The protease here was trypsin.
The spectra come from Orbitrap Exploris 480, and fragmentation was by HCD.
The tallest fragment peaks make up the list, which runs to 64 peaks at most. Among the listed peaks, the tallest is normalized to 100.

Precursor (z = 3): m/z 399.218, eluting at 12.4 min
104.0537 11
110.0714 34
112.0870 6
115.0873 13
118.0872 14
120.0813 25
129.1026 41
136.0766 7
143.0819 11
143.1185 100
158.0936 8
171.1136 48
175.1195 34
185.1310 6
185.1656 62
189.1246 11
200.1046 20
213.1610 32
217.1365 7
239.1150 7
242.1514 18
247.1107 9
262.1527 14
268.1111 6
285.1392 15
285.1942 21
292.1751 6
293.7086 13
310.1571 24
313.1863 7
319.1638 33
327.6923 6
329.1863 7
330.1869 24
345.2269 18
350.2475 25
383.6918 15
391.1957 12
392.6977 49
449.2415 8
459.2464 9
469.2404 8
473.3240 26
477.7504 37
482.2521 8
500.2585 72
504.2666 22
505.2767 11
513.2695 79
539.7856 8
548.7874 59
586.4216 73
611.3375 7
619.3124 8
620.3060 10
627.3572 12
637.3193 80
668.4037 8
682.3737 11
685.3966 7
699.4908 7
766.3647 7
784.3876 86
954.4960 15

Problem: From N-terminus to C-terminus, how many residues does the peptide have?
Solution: Number of residues: 11.

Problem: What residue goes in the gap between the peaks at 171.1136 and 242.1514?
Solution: Gap 71.0378: alanine (A), residue mass 71.0371.

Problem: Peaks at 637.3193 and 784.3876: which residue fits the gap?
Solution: The interval measures 147.0683 and matches phenylalanine (F), residue mass 147.0684.

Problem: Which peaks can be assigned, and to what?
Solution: 110.0714 immonium H; 112.0870 immonium R-NH3; 115.0873 internal-AA-CO; 120.0813 immonium F; 143.0819 internal-AA; 143.1185 a(2); 158.0936 y(1)-NH3; 171.1136 b(2); 175.1195 y(1); 200.1046 internal-AAG; 239.1150 internal-HT; 242.1514 b(3); 262.1527 y(2); 310.1571 y(5)-H2O++; 313.1863 internal-AAGI; 319.1638 y(5)++; 383.6918 y(6)-H2O++; 392.6977 y(6)++; 449.2415 y(7)++; 469.2404 y(8)-NH3++; 477.7504 y(8)++; 482.2521 y(4)-H2O; 500.2585 y(4); 504.2666 y(9)-H2O++; 513.2695 y(9)++; 539.7856 y(10)-H2O++; 548.7874 y(10)++; 619.3124 y(5)-H2O; 637.3193 y(5); 784.3876 y(6); 954.4960 y(8)

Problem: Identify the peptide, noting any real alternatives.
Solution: {"VAAGIFHTHSR": "confident, 99%"}

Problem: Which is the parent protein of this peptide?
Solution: Cobalt-precorrin-5B C(1)-methyltransferase (cbiD, A0A6N7IU78, Desulfofundulus thermobenzoicus), residues 258 to 268; it is shared, with other genes numbering 1.

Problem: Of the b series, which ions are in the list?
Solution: b2 and b3.